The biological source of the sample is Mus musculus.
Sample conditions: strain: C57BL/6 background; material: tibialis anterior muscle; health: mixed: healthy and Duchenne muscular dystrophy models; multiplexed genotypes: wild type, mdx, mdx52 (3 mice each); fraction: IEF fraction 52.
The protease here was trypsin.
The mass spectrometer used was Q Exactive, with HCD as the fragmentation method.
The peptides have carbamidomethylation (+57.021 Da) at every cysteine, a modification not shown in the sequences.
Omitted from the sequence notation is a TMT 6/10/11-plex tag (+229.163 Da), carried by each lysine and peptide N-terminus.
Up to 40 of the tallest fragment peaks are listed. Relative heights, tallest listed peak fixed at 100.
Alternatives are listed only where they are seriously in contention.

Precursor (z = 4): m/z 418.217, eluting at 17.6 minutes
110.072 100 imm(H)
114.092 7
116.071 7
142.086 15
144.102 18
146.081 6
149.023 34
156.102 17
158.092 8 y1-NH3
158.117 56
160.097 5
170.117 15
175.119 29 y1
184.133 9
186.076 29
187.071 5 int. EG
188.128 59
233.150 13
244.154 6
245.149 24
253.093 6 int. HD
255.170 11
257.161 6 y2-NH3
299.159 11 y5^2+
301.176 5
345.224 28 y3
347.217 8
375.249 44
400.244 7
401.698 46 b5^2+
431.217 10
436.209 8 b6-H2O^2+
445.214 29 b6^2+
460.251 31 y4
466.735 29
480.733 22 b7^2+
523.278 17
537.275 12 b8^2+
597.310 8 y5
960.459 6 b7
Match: DREGDSALHDAVR
Posterior probability: 99%
Calculated monoisotopic mass: 1668.8383 Da
Matched intensity: 44%
Bonds covered: 7 of 12
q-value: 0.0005
Protein's organism: Mus musculus
Measured neutral mass: 1668.839 Da
Order not fixed by the main ion series: D1-D5, A11-V12